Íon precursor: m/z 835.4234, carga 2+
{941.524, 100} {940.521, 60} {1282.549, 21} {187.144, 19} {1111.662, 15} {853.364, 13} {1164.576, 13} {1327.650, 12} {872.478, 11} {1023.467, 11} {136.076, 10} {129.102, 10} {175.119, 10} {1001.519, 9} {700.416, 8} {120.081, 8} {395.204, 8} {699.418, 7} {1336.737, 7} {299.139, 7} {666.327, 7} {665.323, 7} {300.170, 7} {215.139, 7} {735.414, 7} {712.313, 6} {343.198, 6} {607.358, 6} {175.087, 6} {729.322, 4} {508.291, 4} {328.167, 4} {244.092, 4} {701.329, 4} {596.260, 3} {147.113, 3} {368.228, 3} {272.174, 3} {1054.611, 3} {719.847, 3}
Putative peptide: TLQYYEHQVIGYR [99%]
Modifications: none
Calculated mass: 1668.8260 Da
Explained intensity: 27%
Bonds covered: 10 of 12
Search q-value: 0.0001
Taxon: Mus musculus
Observed mass: 1668.832 Da
Peaks accounted for: 136.076: immonium Y, 175.119: y1, 187.144: a2, 215.139: b2, 343.198: b3, 395.204: y3, 508.291: y4, 607.358: y5, 719.847: y11-NH3^2+, 735.414: y6, 872.478: y7, 1001.519: y8, 1164.576: y9, 1327.650: y10

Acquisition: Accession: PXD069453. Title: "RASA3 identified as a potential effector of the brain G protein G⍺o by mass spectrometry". The sample analysed here came from Mus musculus. The sample: material: whole brain lysate immunoprecipitate; treatment: anti-Gαo IP, GDP; dose: 100 µM nucleotide; extract: gel plug in-gel tryptic digest. Protein cleavage by trypsin. Acquired on Q Exactive Plus.